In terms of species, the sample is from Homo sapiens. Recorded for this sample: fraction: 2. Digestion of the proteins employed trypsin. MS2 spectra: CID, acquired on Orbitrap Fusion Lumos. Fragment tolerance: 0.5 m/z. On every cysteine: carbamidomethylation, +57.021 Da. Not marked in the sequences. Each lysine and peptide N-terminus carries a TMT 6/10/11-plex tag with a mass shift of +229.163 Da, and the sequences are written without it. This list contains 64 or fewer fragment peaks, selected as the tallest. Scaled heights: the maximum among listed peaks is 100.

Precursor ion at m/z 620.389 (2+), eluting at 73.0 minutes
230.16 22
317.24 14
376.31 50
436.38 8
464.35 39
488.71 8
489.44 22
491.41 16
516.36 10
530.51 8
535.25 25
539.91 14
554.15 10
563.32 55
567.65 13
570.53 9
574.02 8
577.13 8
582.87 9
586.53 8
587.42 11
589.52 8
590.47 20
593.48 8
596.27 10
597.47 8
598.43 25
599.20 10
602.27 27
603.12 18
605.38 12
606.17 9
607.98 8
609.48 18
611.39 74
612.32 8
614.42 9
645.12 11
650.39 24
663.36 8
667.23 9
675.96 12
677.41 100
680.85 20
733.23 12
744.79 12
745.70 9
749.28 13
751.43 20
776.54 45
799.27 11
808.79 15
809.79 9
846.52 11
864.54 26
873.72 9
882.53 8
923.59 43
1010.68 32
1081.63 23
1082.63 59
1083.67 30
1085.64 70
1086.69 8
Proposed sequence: SFVSTLK
Estimated probability: 99%
Modifications: only the fixed ones
Formula: C52[13C]8H100N10[15N]2O15
Theoretical neutral mass: 1238.7640 Da
Share of listed intensity explained: 43%
Backbone bonds with an ion: 6 of 6
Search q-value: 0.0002
From protein: UPF0711 protein C18orf21 (C18orf21, Q32NC0)
Location: 119-125
Order taken from the database: none
Peak labels: 317.24 b1; 376.31 y1; 436.38 a2; 464.35 b2; 489.44 y2; 563.32 b3; 590.47 y3; 611.39 prec-18(2+); 650.39 b4; 677.41 y4; 751.43 b5; 776.54 y5; 846.52 b6-18; 864.54 b6; 923.59 y6